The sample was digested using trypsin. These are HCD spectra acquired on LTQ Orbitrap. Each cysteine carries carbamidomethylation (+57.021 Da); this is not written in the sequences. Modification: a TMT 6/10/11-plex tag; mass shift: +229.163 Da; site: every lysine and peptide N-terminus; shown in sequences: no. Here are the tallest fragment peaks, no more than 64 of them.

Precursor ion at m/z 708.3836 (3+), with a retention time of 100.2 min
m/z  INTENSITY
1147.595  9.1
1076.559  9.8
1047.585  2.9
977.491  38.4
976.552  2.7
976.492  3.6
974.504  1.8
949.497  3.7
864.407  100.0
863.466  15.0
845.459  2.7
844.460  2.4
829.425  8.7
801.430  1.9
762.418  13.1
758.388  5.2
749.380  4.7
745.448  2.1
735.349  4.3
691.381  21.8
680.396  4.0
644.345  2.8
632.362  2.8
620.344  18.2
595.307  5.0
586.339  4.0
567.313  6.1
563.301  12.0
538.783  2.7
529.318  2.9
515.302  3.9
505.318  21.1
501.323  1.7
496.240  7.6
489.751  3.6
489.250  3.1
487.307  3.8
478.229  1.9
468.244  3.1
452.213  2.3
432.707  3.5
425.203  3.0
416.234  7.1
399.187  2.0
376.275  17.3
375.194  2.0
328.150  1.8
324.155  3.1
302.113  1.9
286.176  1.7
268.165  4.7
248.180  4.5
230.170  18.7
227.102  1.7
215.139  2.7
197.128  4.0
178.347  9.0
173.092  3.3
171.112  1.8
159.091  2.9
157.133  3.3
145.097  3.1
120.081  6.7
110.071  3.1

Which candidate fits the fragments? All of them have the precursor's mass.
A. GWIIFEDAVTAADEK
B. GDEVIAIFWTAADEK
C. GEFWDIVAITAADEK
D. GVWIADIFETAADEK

The answer is C. Count the b and y ions that match: 6 for A, 6 for B, 15 for C and 6 for D.

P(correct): 99%
Annotated peaks:
* 376.275 = y1
* 505.318 = y2
* 620.344 = y3
* 691.381 = y4
* 762.418 = y5
* 863.466 = y6
* 976.552 = y7
* 1047.585 = y8
* 416.234 = b2
* 563.301 = b3
* 749.380 = b4
* 864.407 = b5
* 977.491 = b6
* 1076.559 = b7
* 1147.595 = b8
* 487.307 = y2-H2O
* 845.459 = y6-H2O
* 949.497 = a6
* 145.097 = int. TA-CO
* 171.112 = int. VA
* 173.092 = int. TA
* 197.128 = int. IT-H2O
* 215.139 = int. IT
* 268.165 = int. AIT-H2O
* 286.176 = int. AIT
* 302.113 = int. WD
* 120.081 = immonium F
* 159.091 = immonium W
* 230.170 = intact tag